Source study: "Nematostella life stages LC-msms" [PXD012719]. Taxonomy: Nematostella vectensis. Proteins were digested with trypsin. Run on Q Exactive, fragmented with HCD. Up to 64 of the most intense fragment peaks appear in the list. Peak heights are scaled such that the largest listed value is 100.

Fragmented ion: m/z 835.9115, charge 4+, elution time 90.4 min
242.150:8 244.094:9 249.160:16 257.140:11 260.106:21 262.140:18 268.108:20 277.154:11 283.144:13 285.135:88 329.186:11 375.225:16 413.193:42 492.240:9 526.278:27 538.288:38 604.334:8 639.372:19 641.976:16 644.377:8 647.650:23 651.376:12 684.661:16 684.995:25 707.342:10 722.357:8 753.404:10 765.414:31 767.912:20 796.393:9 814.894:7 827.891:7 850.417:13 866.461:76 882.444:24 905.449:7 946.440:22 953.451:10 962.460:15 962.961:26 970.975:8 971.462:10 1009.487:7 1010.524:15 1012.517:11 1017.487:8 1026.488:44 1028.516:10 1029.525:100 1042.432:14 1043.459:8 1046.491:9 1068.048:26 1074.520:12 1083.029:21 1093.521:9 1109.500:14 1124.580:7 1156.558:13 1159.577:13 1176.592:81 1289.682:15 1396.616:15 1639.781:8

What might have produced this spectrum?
{"FHQIINEKPVKDEDDDQLFYTNIYLDK": 0.99}

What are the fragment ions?
1029.525 = y8; 285.135 = b2; 1176.592 = y9; 866.461 = y7; 1026.488 = b17²⁺; 413.193 = b3; 538.288 = y4; 765.414 = y6; 526.278 = b4; 962.961 = b16²⁺ iso1; 684.995 = b17³⁺ iso1; 882.444 = b7; 946.440 = y15²⁺; 1083.029 = b18²⁺; 262.140 = y2; 375.225 = y3; 641.976 = b16³⁺; 249.160 = internal-IY-CO; 684.661 = b17³⁺; 1289.682 = y10; 962.460 = b16²⁺; 1156.558 = b19²⁺; 1159.577 = y9-NH3; 1074.520 = b18-NH3²⁺; 651.376 = y5; 257.140 = a2; 277.154 = internal-IY; 953.451 = b16-H2O²⁺; 753.404 = b6; 244.094 = internal-NE; 242.150 = internal-QI; 1017.487 = b17-H2O²⁺; 722.357 = b18³⁺

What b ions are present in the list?
b2, b3, b4, b6, b7, b16, b17, b18 and b19.

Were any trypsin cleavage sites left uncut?
1 in total, after K11.